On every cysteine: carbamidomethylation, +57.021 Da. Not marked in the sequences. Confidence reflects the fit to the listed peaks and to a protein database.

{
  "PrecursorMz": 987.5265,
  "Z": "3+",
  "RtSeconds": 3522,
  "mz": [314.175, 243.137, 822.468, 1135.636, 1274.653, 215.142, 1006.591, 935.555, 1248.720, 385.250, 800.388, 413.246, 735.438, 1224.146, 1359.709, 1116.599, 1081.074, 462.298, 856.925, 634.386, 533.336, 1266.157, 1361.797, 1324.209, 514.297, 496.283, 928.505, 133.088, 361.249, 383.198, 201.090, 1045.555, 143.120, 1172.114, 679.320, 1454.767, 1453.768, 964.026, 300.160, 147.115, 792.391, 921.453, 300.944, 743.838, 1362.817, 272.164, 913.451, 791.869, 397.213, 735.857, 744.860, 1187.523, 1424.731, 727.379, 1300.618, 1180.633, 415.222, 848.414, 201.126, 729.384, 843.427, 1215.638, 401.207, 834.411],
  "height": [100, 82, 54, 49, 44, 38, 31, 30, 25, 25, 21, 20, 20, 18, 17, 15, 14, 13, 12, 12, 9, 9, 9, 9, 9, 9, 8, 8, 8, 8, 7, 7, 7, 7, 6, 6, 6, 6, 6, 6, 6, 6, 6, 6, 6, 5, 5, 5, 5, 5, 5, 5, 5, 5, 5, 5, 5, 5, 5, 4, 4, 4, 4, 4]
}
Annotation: y1+ +K at 147.115; y3+ +TL at 361.249; y4+ +T at 462.298; y5+ +A at 533.336; y6+ +T at 634.386; y7+ +T at 735.438; y8+ +S at 822.468; y9+ +L at 935.555; y10+ +A at 1006.591; y11+ +E at 1135.636; y12+ +I at 1248.720; y13+ +L at 1361.797; y17++ at 928.505; y18++ +A at 964.026; y19++ +Y at 1045.555; y20++ +A at 1081.074; y21++ +A at 1116.599; y22++ +Q at 1180.633; y23++ +S at 1224.146; y24++ +T at 1274.653; y25++ +V at 1324.209; y26++ +A at 1359.709; b2+ +IE at 243.137; b3+ +A at 314.175; b4+ +V at 413.246; b5+ +T at 514.297; b7+ +SQ at 729.384; b15++ at 800.388; b16++ +L at 856.925; y22-NH3++ at 1172.114; y23-NH3++ at 1215.638; y24-NH3++ at 1266.157; b5-H2O+ at 496.283; b15-NH3++ at 791.869; b16-NH3++ at 848.414; a2+ at 215.142; a4+ at 385.250; EA internal at 201.090; VT internal at 201.126; AVT internal at 272.164; EAV internal at 300.160; EAVT internal at 401.207
Call: IEAVTSQAAYAHDNQLIEALSTTATTLK
Confidence in the match: confident
Chemical formula: C128H210N34O46
Theoretical neutral mass: 2959.5138 Da
Cleavages seen: 22 of 27
Organism: Brochothrix thermosphacta
Order not fixed by the main ion series: I1-E2, H12-Q15, T26-L27

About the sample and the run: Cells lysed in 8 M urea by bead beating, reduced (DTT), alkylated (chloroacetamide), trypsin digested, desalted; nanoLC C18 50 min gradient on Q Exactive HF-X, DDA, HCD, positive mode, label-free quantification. Sample conditions: material: bacterial cells; medium: meat simulation medium; time: exponential growth phase. The digesting enzyme was trypsin. Fragmentation: HCD; instrument: Q Exactive HF-X.